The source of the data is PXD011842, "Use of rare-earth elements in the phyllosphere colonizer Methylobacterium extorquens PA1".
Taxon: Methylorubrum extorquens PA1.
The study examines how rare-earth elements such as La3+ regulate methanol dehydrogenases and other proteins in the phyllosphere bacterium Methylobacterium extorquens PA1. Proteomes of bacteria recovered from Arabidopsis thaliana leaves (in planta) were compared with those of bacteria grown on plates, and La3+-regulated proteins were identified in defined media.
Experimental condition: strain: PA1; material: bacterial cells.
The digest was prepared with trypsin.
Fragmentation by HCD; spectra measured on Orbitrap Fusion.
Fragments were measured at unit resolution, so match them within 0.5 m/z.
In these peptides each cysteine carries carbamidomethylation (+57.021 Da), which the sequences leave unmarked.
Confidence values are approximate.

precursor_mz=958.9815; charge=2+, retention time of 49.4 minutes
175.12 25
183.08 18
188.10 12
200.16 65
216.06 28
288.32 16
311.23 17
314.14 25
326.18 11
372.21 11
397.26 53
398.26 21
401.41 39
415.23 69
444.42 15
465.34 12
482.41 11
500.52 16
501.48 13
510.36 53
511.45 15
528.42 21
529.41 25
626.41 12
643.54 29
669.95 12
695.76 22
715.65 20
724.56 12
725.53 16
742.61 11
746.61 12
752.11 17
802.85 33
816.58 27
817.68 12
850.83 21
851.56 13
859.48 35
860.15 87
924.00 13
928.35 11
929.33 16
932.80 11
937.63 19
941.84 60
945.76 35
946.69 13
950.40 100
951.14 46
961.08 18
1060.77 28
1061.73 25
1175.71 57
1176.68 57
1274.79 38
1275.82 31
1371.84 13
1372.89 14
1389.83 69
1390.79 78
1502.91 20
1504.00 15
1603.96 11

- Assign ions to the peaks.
  - 175.12: y1
- 183.08: b2-NH3
- 200.16: b2
- 288.32: y2
- 314.14: b3
- 397.26: b4-H2O
- 401.41: y3
- 415.23: b4
- 500.52: a5
- 510.36: b5-H2O
- 528.42: b5
- 529.41: y4
- 626.41: b6-NH3
- 643.54: b6
- 695.76: y12++
- 715.65: y6
- 724.56: b7-H2O
- 725.53: b7-NH3
- 742.61: b7
- 752.11: y13++
- 802.85: y14++
- 816.58: y7
- 817.68: y7 M+1
- 859.48: y15++
- 945.76: y8
- 946.69: y8 M+1
- 950.40: precursor-H2O++
- 1060.77: y9
- 1175.71: y10
- 1274.79: y11
- 1275.82: y11 M+1
- 1371.84: y12-H2O or b13-NH3
- 1389.83: y12
- 1502.91: y13
- 1504.00: y13 M+1
- 1603.96: y14

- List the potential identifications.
  AQNTIDVDDETGEKLIR
Confidence in the match: 0.99